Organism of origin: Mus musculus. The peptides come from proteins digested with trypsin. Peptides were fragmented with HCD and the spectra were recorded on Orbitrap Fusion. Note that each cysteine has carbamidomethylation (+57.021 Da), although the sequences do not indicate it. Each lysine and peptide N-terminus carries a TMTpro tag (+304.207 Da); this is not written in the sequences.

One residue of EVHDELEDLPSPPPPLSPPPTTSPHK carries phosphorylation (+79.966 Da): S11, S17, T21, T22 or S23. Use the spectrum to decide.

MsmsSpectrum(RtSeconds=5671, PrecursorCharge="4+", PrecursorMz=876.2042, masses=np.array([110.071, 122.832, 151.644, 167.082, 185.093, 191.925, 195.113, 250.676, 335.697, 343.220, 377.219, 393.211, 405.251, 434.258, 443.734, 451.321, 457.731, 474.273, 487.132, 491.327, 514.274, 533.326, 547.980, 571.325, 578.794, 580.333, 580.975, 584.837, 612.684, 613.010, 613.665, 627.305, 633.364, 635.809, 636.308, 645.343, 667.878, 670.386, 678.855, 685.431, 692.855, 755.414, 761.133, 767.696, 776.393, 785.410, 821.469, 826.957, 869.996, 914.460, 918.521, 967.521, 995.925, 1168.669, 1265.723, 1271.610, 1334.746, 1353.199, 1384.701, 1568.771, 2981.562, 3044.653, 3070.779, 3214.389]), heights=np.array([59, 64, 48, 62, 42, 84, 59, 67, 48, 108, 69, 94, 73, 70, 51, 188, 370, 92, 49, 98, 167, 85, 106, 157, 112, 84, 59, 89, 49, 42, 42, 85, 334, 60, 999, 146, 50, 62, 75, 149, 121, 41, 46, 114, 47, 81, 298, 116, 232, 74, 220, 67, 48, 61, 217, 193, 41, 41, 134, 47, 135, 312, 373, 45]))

Answer: S17 (EVHDELEDLPSPPPPLS(ph)PPPTTSPHK). ion(s): y8^2+ at 584.837, y9^2+ at 633.364 and y9 at 1265.723 | fits: S17 | does not fit: T21. Ion evidence (y8^2+ at 584.837, y9^2+ at 633.364 and y9 at 1265.723) fits S17, not T22. Looking at y15^3+ at 645.343, y15^2+ at 967.521 and b11 at 1568.771, the match is with S17, not with S11.

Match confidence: secure
Identified fragments: 451.321 is y1, 685.431 is y3, 343.220 is y3^2+, 1168.669 is y8, 584.837 is y8^2+, 1265.723 is y9, 633.364 is y9^2+, 967.521 is y15^2+, 645.343 is y15^3+, 434.258 is b1, 533.326 is b2, 670.386 is b3, 335.697 is b3^2+, 785.410 is b4, 393.211 is b4^2+, 914.460 is b5, 457.731 is b5^2+, 514.274 is b6^2+, 578.794 is b7^2+, 1271.610 is b8, 636.308 is b8^2+, 1384.701 is b9, 692.855 is b9^2+, 1568.771 is b11, 1334.746 is y10-H3PO4, 667.878 is y10-H3PO4^2+, 821.469 is y13-H3PO4^2+, 869.996 is y14-H3PO4^2+, 918.521 is y15-H3PO4^2+, 627.305 is b8-H2O^2+, 167.082 is PS-H2O internal, 185.093 is PS internal, 195.113 is PP internal, 405.251 is PPPL internal, 110.071 is H immonium